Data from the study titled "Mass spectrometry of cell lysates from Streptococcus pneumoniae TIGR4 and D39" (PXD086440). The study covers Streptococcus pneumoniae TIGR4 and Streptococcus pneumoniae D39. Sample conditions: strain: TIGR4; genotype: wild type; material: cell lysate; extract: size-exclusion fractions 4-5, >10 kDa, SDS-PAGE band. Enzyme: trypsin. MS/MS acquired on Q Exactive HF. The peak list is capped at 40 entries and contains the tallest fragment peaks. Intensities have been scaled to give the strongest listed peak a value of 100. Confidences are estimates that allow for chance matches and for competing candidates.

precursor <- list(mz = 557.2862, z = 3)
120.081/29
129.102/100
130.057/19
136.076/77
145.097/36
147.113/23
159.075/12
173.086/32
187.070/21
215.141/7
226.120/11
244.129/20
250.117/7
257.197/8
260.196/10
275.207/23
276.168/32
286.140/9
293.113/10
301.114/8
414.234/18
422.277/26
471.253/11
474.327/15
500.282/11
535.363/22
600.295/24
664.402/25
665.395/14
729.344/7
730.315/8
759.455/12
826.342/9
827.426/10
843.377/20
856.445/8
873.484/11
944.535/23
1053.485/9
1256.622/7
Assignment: KDAVGEENYEIFKK - high, 99%
Modifications: none
Intensity explained: 69%
Bond coverage: 11 of 13
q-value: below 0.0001
Source protein: Lysine--tRNA ligase (lysS, Q04LI2)
Position in protein: 96-109
Taxon: Streptococcus pneumoniae
Measured neutral mass: 1668.837 Da
Order taken from the database: K1-D2, A3-V4
Peak labels: y1-H2O+ at 129.102, imm Y at 136.076, internal FK at 276.168, imm F at 120.081, y3+ at 422.277, y5+ at 664.402, b6+ at 600.295, y2+ at 275.207, y1+ at 147.113, y4+ at 535.363, internal DA at 187.070, b2+ at 244.129, b8+ at 843.377, b4+ at 414.234, internal DA-CO at 159.075, b5+ at 471.253, b2-H2O+ at 226.120, internal YE at 293.113, b8-NH3+ at 826.342, internal DAV at 286.140, y2-H2O+ at 257.197, b7+ at 729.344, y10+ at 1256.622